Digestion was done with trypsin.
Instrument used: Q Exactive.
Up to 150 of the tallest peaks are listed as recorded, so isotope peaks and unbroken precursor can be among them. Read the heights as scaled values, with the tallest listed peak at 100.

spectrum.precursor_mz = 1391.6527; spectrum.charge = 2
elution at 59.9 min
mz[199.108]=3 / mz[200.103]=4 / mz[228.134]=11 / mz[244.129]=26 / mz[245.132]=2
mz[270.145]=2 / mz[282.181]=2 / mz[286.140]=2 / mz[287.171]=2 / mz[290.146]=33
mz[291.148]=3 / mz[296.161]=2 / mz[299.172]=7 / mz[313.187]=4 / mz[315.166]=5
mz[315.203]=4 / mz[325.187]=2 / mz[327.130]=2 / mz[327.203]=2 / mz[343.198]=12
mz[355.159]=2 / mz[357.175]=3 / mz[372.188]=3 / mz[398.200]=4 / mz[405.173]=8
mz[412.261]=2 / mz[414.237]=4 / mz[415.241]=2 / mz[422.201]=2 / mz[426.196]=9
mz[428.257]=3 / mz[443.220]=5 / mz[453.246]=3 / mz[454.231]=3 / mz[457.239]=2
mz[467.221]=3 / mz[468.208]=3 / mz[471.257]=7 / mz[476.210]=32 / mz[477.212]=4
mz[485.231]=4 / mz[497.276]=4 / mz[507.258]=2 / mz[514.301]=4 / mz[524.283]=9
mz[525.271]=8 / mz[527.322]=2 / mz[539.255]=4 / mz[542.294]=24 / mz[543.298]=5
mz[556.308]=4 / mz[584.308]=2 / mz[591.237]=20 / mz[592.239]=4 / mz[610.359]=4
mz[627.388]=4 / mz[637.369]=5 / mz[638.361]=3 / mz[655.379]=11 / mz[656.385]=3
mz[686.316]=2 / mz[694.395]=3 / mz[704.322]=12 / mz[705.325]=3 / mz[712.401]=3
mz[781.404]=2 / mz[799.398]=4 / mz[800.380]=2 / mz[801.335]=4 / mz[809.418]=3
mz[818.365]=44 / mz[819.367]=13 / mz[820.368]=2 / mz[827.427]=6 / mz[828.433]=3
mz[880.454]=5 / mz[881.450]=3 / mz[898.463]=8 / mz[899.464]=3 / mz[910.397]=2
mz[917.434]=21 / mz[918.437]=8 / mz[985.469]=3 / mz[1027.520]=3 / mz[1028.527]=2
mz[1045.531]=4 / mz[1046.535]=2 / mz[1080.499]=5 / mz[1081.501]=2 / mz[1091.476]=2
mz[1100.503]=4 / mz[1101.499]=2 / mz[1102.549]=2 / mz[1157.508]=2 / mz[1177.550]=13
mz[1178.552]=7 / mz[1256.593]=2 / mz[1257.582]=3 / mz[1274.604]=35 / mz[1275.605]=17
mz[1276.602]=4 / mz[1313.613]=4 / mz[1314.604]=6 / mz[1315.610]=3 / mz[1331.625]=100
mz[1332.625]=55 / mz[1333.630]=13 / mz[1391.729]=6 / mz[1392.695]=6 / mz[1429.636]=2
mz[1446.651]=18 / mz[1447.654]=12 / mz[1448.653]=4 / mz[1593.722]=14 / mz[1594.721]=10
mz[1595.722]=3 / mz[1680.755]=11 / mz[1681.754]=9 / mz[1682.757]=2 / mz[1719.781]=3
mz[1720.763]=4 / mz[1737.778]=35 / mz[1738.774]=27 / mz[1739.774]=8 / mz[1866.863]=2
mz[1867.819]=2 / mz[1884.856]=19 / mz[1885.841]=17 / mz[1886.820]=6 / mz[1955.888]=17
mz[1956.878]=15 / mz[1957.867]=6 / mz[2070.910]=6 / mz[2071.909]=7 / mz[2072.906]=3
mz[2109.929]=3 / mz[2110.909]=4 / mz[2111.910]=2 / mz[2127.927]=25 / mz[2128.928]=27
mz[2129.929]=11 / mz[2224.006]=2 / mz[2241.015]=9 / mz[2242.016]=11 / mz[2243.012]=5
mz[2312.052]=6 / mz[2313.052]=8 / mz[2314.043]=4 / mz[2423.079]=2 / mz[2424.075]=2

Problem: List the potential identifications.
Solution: SGVVQALGDAFGSFDGPPYVNLDADDR (secure)

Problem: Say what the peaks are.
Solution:
- y2, 290.146
- y3, 405.173
- y4, 476.210
- y5, 591.237
- y6, 704.322
- y7, 818.365
- y8, 917.434
- y9, 1080.499
- y10, 1177.550
- y11, 1274.604
- y12, 1331.625
- y13, 1446.651
- y14, 1593.722
- y15, 1680.755
- y16, 1737.778
- y17, 1884.856
- y18, 1955.888
- y19, 2070.910
- y20, 2127.927
- y21, 2241.015
- y22, 2312.052
- b3, 244.129
- b4, 343.198
- b5, 471.257
- b6, 542.294
- b7, 655.379
- b8, 712.401
- b9, 827.427
- b10, 898.463
- b11, 1045.531
- b12, 1102.549
- y6-H2O, 686.316
- y7-NH3, 801.335
- y11-H2O, 1256.593
- y11-NH3, 1257.582
- y12-H2O, 1313.613
- y12-NH3, 1314.604
- y13-NH3, 1429.636
- y17-NH3, 1867.819
- y20-H2O, 2109.929
- y23-NH3, 2423.079
- b4-H2O, 325.187
- b5-H2O, 453.246
- b5-NH3, 454.231
- b6-H2O, 524.283
- b6-NH3, 525.271
- b7-H2O, 637.369
- b8-H2O, 694.395
- b9-H2O, 809.418
- b10-H2O, 880.454
- b11-H2O, 1027.520
- a4, 315.203
- a6, 514.301
- a7, 627.388
- QA internal, 200.103
- VQ internal, 228.134
- LGD internal, 286.140
- VQA internal, 299.172
- QAL internal, 313.187
- VVQ internal, 327.203
- ALGD internal, 357.175
- b3 isotope, 245.132
- y2 isotope, 291.148
- y4 isotope, 477.212
- b6 isotope, 543.298
- y5 isotope, 592.239
- b7 isotope, 656.385
- y6 isotope, 705.325
- y7 isotope, 819.367
- y7 2nd isotope, 820.368
- b9 isotope, 828.433
- b10-H2O isotope, 881.450
- b10 isotope, 899.464
- y8 isotope, 918.437
- b11-H2O isotope, 1028.527
- b11 isotope, 1046.535
- y9 isotope, 1081.501
- y10 isotope, 1178.552
- y11 isotope, 1275.605
- y11 2nd isotope, 1276.602
- y12-NH3 isotope, 1315.610
- y12 isotope, 1332.625
- y12 2nd isotope, 1333.630
- y13 isotope, 1447.654
- y13 2nd isotope, 1448.653
- y14 isotope, 1594.721
- y14 2nd isotope, 1595.722
- y15 isotope, 1681.754
- y15 2nd isotope, 1682.757
- y16 isotope, 1738.774
- y16 2nd isotope, 1739.774
- y18 isotope, 1956.878
- y18 2nd isotope, 1957.867
- y19 isotope, 2071.909
- y19 2nd isotope, 2072.906
- y20 isotope, 2128.928
- y20 2nd isotope, 2129.929
- y21 isotope, 2242.016
- y21 2nd isotope, 2243.012
- y22 isotope, 2313.052
- y22 2nd isotope, 2314.043
- y23-NH3 isotope, 2424.075

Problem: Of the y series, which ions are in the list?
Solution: y2, y3, y4, y5, y6, y7, y8, y9, y10, y11, y12, y13, y14, y15, y16, y17, y18, y19, y20, y21 and y22.

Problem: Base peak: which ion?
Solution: The ion y12 gives the peak at m/z 1331.625; it corresponds to the last 12 residues (GPPYVNLDADDR), charge 1+.

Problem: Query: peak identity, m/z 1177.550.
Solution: m/z 1177.550 is assigned as y10, that is, the last 10 residues (PYVNLDADDR), charge 1+.

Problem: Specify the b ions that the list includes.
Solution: b3, b4, b5, b6, b7, b8, b9, b10, b11 and b12.